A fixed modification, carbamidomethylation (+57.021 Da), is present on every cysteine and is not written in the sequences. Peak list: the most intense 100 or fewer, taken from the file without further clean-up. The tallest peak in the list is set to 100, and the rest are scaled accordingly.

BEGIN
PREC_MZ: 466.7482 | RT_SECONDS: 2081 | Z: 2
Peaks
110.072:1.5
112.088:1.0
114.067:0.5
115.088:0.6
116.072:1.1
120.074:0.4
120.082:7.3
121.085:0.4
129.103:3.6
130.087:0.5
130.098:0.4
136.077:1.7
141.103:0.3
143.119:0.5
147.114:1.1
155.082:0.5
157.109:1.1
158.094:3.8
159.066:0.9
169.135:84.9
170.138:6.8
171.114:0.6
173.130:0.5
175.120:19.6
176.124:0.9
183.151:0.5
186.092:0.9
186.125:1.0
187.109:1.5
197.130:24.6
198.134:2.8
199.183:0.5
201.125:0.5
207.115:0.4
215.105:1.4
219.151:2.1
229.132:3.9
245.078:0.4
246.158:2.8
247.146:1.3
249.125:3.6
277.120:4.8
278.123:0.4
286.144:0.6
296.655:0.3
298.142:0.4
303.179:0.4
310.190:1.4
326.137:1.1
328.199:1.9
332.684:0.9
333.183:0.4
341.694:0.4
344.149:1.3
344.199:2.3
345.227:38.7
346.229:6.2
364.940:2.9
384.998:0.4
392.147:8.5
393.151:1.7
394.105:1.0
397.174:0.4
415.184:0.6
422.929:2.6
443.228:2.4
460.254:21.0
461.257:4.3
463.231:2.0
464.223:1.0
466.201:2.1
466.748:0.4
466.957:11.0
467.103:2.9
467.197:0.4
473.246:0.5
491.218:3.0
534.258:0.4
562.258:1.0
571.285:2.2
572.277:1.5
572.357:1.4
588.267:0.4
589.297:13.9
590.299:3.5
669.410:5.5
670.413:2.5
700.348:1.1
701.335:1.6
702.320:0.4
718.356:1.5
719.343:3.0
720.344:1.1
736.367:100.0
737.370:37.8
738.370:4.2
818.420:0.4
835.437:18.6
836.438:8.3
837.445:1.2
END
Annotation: 175.120 y1 +R, 246.158 y2 +A, 345.227 y3 +V, 460.254 y4 +D, 589.297 y5 +E, 736.367 y6 +F, 835.437 y7 +V, 197.130 b2 +PV, 344.199 b3 +F, 473.246 b4 +E, 588.267 b5 +D, 157.109 y1-H2O, 158.094 y1-NH3, 229.132 y2-NH3, 328.199 y3-NH3, 443.228 y4-NH3, 571.285 y5-H2O, 572.277 y5-NH3, 286.144 y5-H2O^2, 718.356 y6-H2O, 719.343 y6-NH3, 169.135 a2, 466.748 prec^2, 143.119 int VA-CO, 171.114 int VA, 187.109 int DV-CO, 215.105 int DV, 219.151 int VF-CO, 245.078 int ED, 247.146 int VF, 249.125 int FE-CO, 277.120 int FE, 326.137 int EDV-H2O, 344.149 int EDV, 392.147 int FED, 415.184 int EDVA, 491.218 int VFED, 112.088 imm(R-NH3), 120.082 imm(F), 121.085 imm(F) iso1, 170.138 a2 iso1, 176.124 y1 iso1, 198.134 b2 iso1, 278.123 int FE iso1, 346.229 y3 iso1, 393.151 int FED iso1, 461.257 y4 iso1, 590.299 y5 iso1, 720.344 y6-NH3 iso1, 737.370 y6 iso1, 738.370 y6 iso2, 836.438 y7 iso1, 837.445 y7 iso2
Candidate: PVFEDVAR
Conf.: confident, 99%
Modified residues: none
Formula: C42H65N11O13
Calculated mass: 931.4763 Da
Cleavages seen: 7 of 7
From protein: ER degradation-enhancing alpha-mannosidase-like protein 2 (EDEM2, Q9BV94)
Residues: 212-219
Precursor neutral mass: 931.482 Da
Residues the ladder does not order: none

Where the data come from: Sample origin: Homo sapiens. Fragmentation method: HCD.